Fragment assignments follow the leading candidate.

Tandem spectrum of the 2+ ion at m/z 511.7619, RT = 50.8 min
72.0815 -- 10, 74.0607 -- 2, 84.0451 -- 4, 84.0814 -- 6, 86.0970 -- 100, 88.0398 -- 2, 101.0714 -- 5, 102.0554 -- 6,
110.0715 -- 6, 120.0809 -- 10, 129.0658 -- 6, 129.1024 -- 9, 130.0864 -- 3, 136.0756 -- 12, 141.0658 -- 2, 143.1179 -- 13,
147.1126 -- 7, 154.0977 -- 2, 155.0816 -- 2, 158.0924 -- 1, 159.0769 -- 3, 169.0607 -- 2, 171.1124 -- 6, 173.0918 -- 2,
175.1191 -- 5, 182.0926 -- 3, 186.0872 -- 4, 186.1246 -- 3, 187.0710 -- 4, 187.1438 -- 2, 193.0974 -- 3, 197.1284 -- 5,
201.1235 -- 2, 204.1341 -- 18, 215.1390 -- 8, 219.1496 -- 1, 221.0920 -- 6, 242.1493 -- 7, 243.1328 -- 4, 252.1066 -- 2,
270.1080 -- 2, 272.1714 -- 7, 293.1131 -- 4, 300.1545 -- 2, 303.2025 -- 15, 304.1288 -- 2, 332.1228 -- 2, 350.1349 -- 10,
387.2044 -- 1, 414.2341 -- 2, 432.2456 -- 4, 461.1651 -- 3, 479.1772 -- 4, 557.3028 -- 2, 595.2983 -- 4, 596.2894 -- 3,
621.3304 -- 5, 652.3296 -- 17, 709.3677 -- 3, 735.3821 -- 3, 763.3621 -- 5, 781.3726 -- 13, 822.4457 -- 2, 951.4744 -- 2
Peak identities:
y1 +K: 147.1126
y2 +G: 204.1341
y3 +V: 303.2025
y4 +E: 432.2456
y6 +GY: 652.3296
y7 +E: 781.3726
y9 +GL: 951.4744
b2 +AG: 129.0658
b3 +L: 242.1493
y1-H2O: 129.1024
y1-NH3: 130.0864
y2-H2O: 186.1246
y4-H2O: 414.2341
y7-H2O: 763.3621
a2: 101.0714
int(GL-CO): 143.1179
int(EG-CO): 159.0769
int(EG-H2O): 169.0607
int(GL): 171.1124
int(EG): 187.0710
int(GY-CO): 193.0974
int(LE-CO): 215.1390
int(GY): 221.0920
int(LE): 243.1328
int(YE): 293.1131
int(GLE): 300.1545
int(EGY-H2O): 332.1228
int(EGY): 350.1349
int(EGYE): 479.1772
imm(V): 72.0815
imm(E-H2O): 84.0451
imm(K-NH3): 84.0814
imm(L/I): 86.0970
imm(E): 102.0554
imm(Y): 136.0756
Sequences that fit: {"AGLEGYEVGK": 0.99}
Chemical formula: C45H71N11O16; Monoisotopic mass: 1021.5080 Da; Explained intensity: 78%; Bond coverage: 8 of 9; Precursor neutral mass: 1021.509 Da

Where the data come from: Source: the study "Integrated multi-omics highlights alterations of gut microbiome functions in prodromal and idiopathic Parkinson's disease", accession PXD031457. Experimental condition: organism: human gut metagenome; material: feces. The enzyme used for digestion was trypsin. The data come from Q Exactive HF.